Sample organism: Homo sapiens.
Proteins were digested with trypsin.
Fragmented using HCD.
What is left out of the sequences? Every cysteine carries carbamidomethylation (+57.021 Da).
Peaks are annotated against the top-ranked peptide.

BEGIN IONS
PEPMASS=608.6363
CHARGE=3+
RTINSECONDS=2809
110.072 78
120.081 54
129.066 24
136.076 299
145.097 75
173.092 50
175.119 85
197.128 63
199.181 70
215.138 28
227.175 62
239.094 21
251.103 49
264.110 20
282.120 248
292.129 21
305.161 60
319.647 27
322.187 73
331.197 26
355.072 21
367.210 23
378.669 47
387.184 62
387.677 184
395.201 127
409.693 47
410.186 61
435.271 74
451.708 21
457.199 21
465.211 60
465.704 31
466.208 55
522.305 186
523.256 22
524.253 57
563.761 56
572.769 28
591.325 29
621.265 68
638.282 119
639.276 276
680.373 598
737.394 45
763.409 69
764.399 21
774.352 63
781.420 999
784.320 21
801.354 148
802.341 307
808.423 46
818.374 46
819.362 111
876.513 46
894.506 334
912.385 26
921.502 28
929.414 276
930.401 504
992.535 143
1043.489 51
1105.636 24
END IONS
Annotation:
m/z 175.119: y1
m/z 322.187: y2
m/z 435.271: y3
m/z 522.305: y4
m/z 680.373: y6
m/z 781.420: y7
m/z 894.506: y8
m/z 282.120: b3
m/z 395.201: b4
m/z 524.253: b5
m/z 639.276: b6
m/z 802.341: b7
m/z 930.401: b8
m/z 465.704: b8^2
m/z 1043.489: b9
m/z 572.769: b10^2
m/z 305.161: y2-NH3
m/z 591.325: y5-H2O
m/z 763.409: y7-H2O
m/z 764.399: y7-NH3
m/z 264.110: b3-H2O
m/z 621.265: b6-H2O
m/z 784.320: b7-H2O
m/z 912.385: b8-H2O
m/z 563.761: b10-H2O^2
m/z 367.210: a4
m/z 145.097: int TA-CO
m/z 173.092: int TA
m/z 197.128: int IT-H2O
m/z 215.138: int IT
m/z 292.129: int YQ
m/z 110.072: Imm-H
m/z 120.081: Imm-F
m/z 136.076: Imm-Y
Ranked matches:
- SGHIQ[Deamidated]DYQITASSIFR	0.95
PTMs: deamidation on Q5
Chemical formula: C80H122N22O27
Calculated mass: 1822.8850 Da
Mass error: +1.1 ppm
Protein match: EGF-like repeat and discoidin I-like domain-containing protein 3 (EDIL3, O43854)
Location: 327-342
Order not fixed by the main ion series: S1-H3, A11-S12